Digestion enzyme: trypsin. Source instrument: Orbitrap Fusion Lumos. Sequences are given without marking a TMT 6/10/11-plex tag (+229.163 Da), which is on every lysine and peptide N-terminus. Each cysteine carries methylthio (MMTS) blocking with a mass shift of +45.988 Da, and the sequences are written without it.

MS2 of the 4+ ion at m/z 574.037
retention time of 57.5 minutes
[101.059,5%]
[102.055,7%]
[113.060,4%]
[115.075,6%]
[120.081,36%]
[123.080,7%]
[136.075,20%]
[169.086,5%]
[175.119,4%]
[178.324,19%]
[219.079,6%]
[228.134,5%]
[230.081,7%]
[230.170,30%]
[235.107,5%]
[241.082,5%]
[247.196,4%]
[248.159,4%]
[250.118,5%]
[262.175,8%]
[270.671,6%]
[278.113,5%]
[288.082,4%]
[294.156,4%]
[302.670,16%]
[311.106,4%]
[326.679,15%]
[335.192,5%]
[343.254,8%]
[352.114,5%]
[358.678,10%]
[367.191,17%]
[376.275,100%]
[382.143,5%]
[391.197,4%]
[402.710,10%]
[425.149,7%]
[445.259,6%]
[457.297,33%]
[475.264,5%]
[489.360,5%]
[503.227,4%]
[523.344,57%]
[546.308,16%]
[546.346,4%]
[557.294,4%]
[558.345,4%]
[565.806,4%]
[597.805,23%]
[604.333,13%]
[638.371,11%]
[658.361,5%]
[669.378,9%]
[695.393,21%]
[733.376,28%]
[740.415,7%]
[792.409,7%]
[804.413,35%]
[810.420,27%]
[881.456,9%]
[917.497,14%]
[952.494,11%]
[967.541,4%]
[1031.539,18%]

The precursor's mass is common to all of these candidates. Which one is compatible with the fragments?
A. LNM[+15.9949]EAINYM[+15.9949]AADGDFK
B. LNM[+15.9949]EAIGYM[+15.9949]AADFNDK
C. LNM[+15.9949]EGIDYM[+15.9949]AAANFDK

Option A. Tally of matched b and y ions: 15 for A, 7 for B and 6 for C.

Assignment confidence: confident, 99%
Fragment ions:
102.055  E immonium
120.081  F immonium
136.075  Y immonium
219.079  internal M[+15.9949]A
228.134  internal IN
230.170  whole tag
250.118  internal NY-CO
262.175  y2²⁺
278.113  internal NY
288.082  internal DGD
311.106  internal YM[+15.9949]
343.254  b1
376.275  y1
382.143  internal YM[+15.9949]A
391.197  internal INY
425.149  internal NYM[+15.9949]
457.297  b2
523.344  y2
604.333  b3
638.371  y3
669.378  b4-CH4SO
695.393  y4
733.376  b4
740.415  b5-CH4SO
792.409  y5-H2O
804.413  b5
810.420  y5
881.456  y6
917.497  b6
952.494  y7
967.541  b7-CH4SO
1031.539  b7